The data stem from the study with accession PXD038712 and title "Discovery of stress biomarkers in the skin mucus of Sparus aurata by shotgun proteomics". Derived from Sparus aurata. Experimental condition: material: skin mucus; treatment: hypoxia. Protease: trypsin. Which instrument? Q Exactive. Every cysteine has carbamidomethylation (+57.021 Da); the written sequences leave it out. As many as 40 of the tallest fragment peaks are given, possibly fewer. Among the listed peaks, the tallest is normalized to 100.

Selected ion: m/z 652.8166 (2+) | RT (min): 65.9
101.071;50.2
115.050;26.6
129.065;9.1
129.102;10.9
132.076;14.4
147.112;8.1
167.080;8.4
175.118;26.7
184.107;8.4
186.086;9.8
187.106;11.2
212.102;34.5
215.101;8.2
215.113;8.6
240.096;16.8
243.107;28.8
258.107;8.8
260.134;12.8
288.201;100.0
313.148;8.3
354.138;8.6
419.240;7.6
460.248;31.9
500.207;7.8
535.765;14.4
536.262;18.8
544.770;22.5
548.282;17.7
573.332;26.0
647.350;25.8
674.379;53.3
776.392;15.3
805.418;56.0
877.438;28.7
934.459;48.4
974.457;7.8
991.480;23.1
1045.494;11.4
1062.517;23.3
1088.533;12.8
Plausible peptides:
#1 GGQQEMTLGDLR, 99%
Monoisotopic mass: 1303.6190 Da; Precursor error: -0.3 ppm; Intensity explained: 62%; Bonds covered: 9 of 11; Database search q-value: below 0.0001; From protein: E1 ubiquitin-activating enzyme (uba7, A0A671XK77); Position in protein: 926-937; Taxon: Sparus aurata; Precursor neutral mass: 1303.619 Da
Fragment ions:
  288.20 y2
  805.42 y7
  674.38 y6
  101.07 imm. Q
  934.46 y8
  460.25 y4
  243.11 b3
  175.12 y1
  115.05 b2
  573.33 y5
  1062.52 y9
  240.10 int QE-H2O
  1045.49 y9-NH3
  186.09 int GQ
  258.11 int QE
  215.11 a3
  354.14 b4-NH3
  500.21 b5